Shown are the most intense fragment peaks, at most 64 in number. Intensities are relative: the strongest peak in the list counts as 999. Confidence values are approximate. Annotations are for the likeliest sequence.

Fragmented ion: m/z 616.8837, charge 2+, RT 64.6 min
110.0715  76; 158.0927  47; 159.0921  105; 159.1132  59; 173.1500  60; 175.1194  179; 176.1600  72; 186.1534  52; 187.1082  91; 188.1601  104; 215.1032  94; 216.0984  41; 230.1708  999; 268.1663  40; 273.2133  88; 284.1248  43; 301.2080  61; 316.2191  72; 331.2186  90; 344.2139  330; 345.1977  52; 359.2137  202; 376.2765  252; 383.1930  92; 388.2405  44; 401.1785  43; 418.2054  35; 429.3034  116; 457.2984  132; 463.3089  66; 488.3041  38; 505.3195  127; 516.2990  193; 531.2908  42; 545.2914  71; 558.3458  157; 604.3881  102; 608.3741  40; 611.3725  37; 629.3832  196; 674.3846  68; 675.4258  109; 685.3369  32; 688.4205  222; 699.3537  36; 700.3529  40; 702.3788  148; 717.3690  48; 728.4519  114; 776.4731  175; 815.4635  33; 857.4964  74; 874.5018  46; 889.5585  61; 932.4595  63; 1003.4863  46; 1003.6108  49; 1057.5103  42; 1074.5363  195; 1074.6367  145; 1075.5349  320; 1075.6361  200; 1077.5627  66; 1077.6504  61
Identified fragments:
230.1708  whole tag
316.2191  a1
344.2139  b1
376.2765  y1
429.3034  a2
457.2984  b2
505.3195  y2
558.3458  b3
604.3881  y3
608.3741  precursor-17(2+)
611.3725  b4-18
629.3832  b4
675.4258  y4
728.4519  b5
776.4731  y5
857.4964  b6
889.5585  y6
Possible sequences:
- [TMT6plex]-NITAVEK[TMT6plex], 99%
Theoretical neutral mass: 1231.7542 Da; Precursor mass error: -1.1 ppm; Backbone bonds with an ion: 6 of 6; Taxon: Saccharomyces cerevisiae; Neutral mass: 1231.753 Da; Residues whose order the peaks leave open: none

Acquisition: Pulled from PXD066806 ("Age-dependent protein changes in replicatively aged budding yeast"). The sample comes from Saccharomyces cerevisiae. Conditions of this sample: strain: BY4743 (diploid); material: isolated nuclei. Protease: trypsin. Instrument: Q Exactive.